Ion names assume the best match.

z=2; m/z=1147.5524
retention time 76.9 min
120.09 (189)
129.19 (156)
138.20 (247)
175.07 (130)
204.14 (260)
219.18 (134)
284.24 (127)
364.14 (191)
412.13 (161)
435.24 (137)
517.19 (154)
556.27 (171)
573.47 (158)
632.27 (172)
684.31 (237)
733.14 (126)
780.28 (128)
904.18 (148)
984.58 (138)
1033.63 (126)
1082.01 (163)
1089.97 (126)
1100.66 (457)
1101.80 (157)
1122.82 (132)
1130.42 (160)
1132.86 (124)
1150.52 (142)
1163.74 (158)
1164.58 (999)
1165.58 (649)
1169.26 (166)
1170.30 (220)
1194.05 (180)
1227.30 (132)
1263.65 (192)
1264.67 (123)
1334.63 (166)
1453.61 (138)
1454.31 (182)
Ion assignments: {"y10": 1164.58, "y11": 1263.65, "y11++": 632.27, "y12": 1334.63, "b2": 219.18, "b5": 556.27, "b6": 684.31, "b10": 1130.42, "y1-H2O": 129.19, "b7-NH3": 780.28, "F immonium": 120.09, "y10 13C": 1165.58, "y11 13C": 1264.67}
Proposed sequence: AFCSFQIYAVPWQGTM(+15.99)TLSK, 80%; else AFCSFQIYAVP(+15.99)WQGTMTLSK, 10%
The fragments leave the site open.
Organism: Homo sapiens
Measured neutral mass: 2293.090 Da

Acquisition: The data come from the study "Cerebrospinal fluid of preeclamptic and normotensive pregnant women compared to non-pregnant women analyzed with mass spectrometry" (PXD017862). The sample originates from Homo sapiens. Experimental condition: material: cerebrospinal fluid; clinical group: non-pregnant. Proteolysis was carried out with trypsin. Spectra were acquired by HCD fragmentation; the instrument was Orbitrap Fusion Lumos. Fragments were measured at unit resolution, so match them within 0.5 m/z.